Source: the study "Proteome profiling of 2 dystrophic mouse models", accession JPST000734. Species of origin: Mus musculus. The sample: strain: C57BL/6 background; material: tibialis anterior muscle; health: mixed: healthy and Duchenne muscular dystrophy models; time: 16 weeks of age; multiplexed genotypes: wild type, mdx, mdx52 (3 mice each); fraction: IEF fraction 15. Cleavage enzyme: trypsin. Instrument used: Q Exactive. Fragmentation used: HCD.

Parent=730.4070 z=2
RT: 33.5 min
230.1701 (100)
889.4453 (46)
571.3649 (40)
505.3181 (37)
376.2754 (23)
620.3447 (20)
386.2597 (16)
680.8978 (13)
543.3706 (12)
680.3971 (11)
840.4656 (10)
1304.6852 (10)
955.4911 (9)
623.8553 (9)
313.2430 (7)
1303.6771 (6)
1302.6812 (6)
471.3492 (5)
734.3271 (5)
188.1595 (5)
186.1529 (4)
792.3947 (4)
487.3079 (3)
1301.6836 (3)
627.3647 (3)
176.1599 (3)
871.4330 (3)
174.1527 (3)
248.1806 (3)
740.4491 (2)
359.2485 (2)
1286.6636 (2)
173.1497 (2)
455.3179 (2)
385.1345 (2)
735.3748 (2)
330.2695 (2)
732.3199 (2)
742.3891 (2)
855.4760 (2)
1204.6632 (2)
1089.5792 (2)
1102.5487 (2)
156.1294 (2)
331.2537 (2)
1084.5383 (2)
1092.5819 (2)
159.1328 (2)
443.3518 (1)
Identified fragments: 376.2754 y(1), 505.3181 y(2), 620.3447 y(3), 735.3748 y(4), 792.3947 y(5), 889.4453 y(6), 571.3649 b(2), 840.4656 b(5), 955.4911 b(6), 1084.5383 b(7), 359.2485 y(1)-NH3, 487.3079 y(2)-H2O, 871.4330 y(6)-H2O, 543.3706 a(2), 385.1345 int. PGDD, 230.1701 tag ion
Proposed peptides:
#1 [TMT6plex]-IK[Succinyl]PGDDEK[TMT6plex] (prob. 90%)
Cleavages seen: 6 of 7 | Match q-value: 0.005 | Protein's organism: Mus musculus | Order taken from the database: I1-K2